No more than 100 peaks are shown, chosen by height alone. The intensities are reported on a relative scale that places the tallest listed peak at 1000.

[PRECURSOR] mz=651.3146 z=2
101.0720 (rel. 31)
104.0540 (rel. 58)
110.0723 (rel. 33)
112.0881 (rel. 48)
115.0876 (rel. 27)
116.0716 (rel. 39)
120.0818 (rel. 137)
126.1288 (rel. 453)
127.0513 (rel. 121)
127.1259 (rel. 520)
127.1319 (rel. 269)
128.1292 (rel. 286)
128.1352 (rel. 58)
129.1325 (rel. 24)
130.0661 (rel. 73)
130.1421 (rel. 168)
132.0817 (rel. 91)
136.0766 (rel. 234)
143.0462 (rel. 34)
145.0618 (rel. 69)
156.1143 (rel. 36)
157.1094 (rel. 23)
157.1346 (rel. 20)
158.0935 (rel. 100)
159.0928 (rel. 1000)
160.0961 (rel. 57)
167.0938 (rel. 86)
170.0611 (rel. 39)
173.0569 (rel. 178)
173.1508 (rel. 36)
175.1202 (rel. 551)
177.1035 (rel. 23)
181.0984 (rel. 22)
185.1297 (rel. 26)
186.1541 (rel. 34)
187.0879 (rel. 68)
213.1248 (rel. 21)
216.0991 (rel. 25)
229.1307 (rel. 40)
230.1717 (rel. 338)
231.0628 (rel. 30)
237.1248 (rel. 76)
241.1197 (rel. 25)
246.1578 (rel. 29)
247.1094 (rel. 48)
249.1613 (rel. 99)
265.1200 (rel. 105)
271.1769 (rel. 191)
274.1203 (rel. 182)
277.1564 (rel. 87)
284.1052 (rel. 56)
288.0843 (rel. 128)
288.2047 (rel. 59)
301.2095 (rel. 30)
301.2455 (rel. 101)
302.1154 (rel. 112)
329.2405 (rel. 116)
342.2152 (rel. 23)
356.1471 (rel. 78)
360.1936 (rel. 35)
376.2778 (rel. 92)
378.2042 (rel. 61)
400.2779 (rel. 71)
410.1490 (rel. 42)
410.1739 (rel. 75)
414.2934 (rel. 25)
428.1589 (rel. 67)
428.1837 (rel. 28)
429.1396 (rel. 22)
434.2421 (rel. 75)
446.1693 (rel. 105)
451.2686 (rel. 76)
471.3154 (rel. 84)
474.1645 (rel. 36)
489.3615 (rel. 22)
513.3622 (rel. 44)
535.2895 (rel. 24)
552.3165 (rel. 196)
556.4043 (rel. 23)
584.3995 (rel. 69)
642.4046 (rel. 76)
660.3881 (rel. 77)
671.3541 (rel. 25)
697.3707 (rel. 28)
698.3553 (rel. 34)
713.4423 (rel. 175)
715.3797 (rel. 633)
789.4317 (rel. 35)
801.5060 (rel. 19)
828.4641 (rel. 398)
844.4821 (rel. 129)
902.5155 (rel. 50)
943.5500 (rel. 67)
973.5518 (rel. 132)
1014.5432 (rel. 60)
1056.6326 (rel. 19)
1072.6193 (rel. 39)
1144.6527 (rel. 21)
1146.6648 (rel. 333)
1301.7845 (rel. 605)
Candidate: GDDWLYTYLR (0.99)
Modified residues: none
Molecular formula: C61H84N14O18
Monoisotopic mass: 1300.6088 Da
Share of listed intensity explained: 62%
Bond coverage: 8 of 9
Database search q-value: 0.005
Source protein: Cytochrome c1 (qcrC, Q0K6A7)
Organism: Cupriavidus necator
Ion assignments: 175.12: y1 +R, 288.20: y2 +L, 451.27: y3 +Y, 552.32: y4 +T, 715.38: y5 +Y, 828.46: y6 +L, 1014.54: y7 +W, 173.06: b2 +GD, 288.08: b3 +D, 474.16: b4 +W, 157.11: y1-H2O, 158.09: y1-NH3, 271.18: y2-NH3, 434.24: y3-NH3, 535.29: y4-NH3, 697.37: y5-H2O, 698.36: y5-NH3, 145.06: a2, 446.17: a4, 231.06: internal DD, 237.12: internal YT-CO, 247.11: internal YT-H2O, 249.16: internal LY-CO, 265.12: internal YT, 274.12: internal DW-CO, 277.16: internal LY, 302.12: internal DW, 360.19: internal LYT-H2O, 378.20: internal LYT, 410.17: internal YTY-H2O, 428.18: internal YTY, 112.09: imm R-NH3, 136.08: imm Y, 159.09: imm W, 126.13: reporter, 127.13: reporter, 127.13: reporter, 128.13: reporter, 128.14: reporter, 129.13: reporter, 130.14: reporter, 160.10: imm W+i

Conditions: Sample organism: Cupriavidus necator H16. Experimental condition: strain: H16; material: cells. Proteins were proteolysed with trypsin. Measured on Q Exactive. Processing: isotope clusters collapsed and converted to charge 1; other peaks left as measured.